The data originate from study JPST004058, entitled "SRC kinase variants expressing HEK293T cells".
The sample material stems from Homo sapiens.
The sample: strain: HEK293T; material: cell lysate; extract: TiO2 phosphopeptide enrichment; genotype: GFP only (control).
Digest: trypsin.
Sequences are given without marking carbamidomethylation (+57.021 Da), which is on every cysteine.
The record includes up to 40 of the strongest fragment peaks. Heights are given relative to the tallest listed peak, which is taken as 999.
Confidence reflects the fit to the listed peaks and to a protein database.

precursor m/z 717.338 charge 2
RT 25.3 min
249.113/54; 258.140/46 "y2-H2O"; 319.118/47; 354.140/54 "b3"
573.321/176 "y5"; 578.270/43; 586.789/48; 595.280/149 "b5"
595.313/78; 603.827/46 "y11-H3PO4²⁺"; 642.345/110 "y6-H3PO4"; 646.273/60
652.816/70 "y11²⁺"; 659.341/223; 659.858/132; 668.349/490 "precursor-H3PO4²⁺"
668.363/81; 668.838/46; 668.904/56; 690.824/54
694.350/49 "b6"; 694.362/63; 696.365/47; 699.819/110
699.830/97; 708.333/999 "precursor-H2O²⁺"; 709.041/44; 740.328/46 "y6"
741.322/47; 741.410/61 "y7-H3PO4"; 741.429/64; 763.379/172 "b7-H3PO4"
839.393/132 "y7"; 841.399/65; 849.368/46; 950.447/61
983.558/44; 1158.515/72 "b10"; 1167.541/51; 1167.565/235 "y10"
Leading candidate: EHSLQVS(+79.97)PSLEK
Est. probability: 99%
Modified residues: phosphorylation on S7
Chemical formula: C58H97N16O24P
Intensity explained: 64%
Backbone bonds with an ion: 7 of 11
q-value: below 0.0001
Source protein: Kinesin-like protein KIF20A (KIF20A, O95235)
Protein positions: 526-537
Taxon: Homo sapiens